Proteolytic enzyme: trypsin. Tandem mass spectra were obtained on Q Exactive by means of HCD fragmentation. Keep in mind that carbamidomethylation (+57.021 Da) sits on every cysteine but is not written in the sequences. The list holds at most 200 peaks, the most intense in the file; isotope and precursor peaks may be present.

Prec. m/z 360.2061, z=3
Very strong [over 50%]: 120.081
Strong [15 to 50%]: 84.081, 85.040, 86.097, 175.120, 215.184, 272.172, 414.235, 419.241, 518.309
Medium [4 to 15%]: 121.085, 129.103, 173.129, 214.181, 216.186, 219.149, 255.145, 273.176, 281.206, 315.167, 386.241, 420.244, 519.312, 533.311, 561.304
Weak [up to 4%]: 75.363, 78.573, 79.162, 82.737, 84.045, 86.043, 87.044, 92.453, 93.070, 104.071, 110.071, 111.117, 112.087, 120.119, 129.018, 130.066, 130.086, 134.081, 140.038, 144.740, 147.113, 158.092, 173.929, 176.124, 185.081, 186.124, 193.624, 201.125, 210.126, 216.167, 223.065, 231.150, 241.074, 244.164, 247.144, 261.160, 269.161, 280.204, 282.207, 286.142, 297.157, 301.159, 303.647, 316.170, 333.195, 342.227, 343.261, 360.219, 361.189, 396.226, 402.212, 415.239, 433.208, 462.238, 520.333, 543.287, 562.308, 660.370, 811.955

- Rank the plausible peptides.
  #1 KGEVFVFPR - near certain, 99%

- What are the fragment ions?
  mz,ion
175.120,y1
272.172,y2
419.241,y3
210.126,y3²⁺
518.309,y4
333.195,y5²⁺
186.124,b2
315.167,b3
414.235,b4
561.304,b5
660.370,b6
158.092,y1-NH3
255.145,y2-NH3
402.212,y3-NH3
297.157,b3-H2O
396.226,b4-H2O
386.241,a4
533.311,a5
219.149,internal VF-CO
247.144,internal VF
286.142,internal GEV
433.208,internal GEVF
84.045,imm(E-H2O)
84.081,imm(K-NH3)
112.087,imm(R-NH3)
120.081,imm(F)
121.085,imm(F) M+1
176.124,y1 M+1
273.176,y2 M+1
316.170,b3 M+1
415.239,b4 M+1
420.244,y3 M+1
519.312,y4 M+1
562.308,b5 M+1

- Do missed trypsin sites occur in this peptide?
  1 (after K1).

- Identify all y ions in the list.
  y1, y2, y3, y4 and y5.

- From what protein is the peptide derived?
  Germin-like protein subfamily 2 member 4 (GLP10, Q9M263, Arabidopsis thaliana), residues 142 to 150; the same sequence is also encoded elsewhere (other genes: 22).

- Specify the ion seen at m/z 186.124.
  m/z 186.124 is labelled b2, which refers to the first 2 residues (KG), charge 1+.